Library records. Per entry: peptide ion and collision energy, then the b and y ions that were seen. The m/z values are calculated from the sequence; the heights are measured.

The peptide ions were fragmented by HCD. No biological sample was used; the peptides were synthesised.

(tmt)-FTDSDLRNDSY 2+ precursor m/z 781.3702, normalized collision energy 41
Mz = 182.0812 height = 90 ann = y1
Mz = 269.1132 height = 70 ann = y2
Mz = 377.2386 height = 250 ann = b1
Mz = 478.2863 height = 100 ann = b2
Mz = 498.1831 height = 10 ann = y4
Mz = 532.7823 height = 40 ann = b7^2
Mz = 589.8038 height = 20 ann = b8^2
Mz = 593.3132 height = 470 ann = b3
Mz = 647.3173 height = 70 ann = b9^2
Mz = 654.2842 height = 50 ann = y5
Mz = 680.3453 height = 110 ann = b4
Mz = 690.8333 height = 10 ann = b10^2
Mz = 767.3682 height = 709 ann = y6
Mz = 795.3722 height = 999 ann = b5
Mz = 882.3952 height = 20 ann = y7
Mz = 908.4563 height = 90 ann = b6
Mz = 969.4272 height = 160 ann = y8
Mz = 1084.4541 height = 10 ann = y9
Mz = 1185.5018 height = 40 ann = y10

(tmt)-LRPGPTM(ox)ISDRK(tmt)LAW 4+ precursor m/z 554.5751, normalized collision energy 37
Mz = 205.0972 height = 333 ann = y1
Mz = 250.1813 height = 666 ann = b2^2
Mz = 451.7923 height = 999 ann = y5^2
Mz = 609.3638 height = 333 ann = y8^2

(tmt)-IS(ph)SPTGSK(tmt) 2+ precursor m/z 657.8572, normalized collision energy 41
Mz = 343.2543 height = 919 ann = b1
Mz = 376.2757 height = 559 ann = y1
Mz = 463.3078 height = 220 ann = y2
Mz = 510.2526 height = 60 ann = b2
Mz = 520.3292 height = 460 ann = y3
Mz = 621.3769 height = 190 ann = y4
Mz = 718.4297 height = 999 ann = y5
Mz = 805.4617 height = 410 ann = y6

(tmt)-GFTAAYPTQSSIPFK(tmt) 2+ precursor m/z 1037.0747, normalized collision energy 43
Mz = 287.1917 height = 330 ann = b1
Mz = 376.2757 height = 539 ann = y1
Mz = 434.2601 height = 370 ann = b2
Mz = 523.3442 height = 160 ann = y2
Mz = 535.3077 height = 629 ann = b3
Mz = 606.3448 height = 999 ann = b4
Mz = 620.3969 height = 809 ann = y3
Mz = 677.3820 height = 849 ann = b5
Mz = 733.4810 height = 30 ann = y4
Mz = 820.5130 height = 10 ann = y5
Mz = 840.4453 height = 280 ann = b6
Mz = 907.5450 height = 10 ann = y6
Mz = 1038.5458 height = 20 ann = b8

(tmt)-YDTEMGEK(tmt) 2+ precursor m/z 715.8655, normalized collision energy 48
Mz = 376.2757 height = 569 ann = y1
Mz = 393.2336 height = 390 ann = b1
Mz = 505.3183 height = 90 ann = y2
Mz = 508.2605 height = 999 ann = b2
Mz = 562.3398 height = 200 ann = y3
Mz = 609.3082 height = 200 ann = b3
Mz = 693.3802 height = 110 ann = y4
Mz = 738.3508 height = 300 ann = b4
Mz = 822.4229 height = 30 ann = y5
Mz = 869.3912 height = 50 ann = b5
Mz = 923.4705 height = 40 ann = y6
Mz = 926.4127 height = 40 ann = b6
Mz = 1038.4974 height = 20 ann = y7
Mz = 1055.4553 height = 20 ann = b7